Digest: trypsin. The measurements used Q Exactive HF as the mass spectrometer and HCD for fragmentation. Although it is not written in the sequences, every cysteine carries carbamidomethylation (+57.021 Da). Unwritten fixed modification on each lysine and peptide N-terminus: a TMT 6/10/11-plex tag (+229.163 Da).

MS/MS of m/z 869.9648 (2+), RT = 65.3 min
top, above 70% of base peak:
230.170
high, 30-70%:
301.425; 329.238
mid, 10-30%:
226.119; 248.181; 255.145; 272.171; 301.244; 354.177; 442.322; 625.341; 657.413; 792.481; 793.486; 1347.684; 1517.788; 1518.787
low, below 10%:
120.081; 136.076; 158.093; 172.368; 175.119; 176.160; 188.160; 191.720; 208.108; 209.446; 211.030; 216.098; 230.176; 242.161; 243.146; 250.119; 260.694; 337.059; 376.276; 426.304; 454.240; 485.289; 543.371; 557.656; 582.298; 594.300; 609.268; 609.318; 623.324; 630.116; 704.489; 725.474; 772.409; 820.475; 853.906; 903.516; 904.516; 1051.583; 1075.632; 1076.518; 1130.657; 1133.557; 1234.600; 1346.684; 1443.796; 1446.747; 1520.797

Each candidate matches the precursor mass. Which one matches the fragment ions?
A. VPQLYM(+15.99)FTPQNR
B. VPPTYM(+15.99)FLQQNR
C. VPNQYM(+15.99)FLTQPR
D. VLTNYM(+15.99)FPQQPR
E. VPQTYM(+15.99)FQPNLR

D; VLTNYM(+15.99)FPQQPR.

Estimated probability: 0.99
Explained peaks:
120.08 → imm. F
136.08 → imm. Y
158.09 → y1-NH3
175.12 → y1
230.17 → tag ion
255.15 → y2-NH3
272.17 → y2
301.24 → a1
329.24 → b1
354.18 → int PQQ
442.32 → b2
543.37 → b3
625.34 → y5
657.41 → b4
772.41 → y6
792.48 → a5
820.48 → b5
903.52 → b6-CH4SO
1346.68 → y11-CH4SO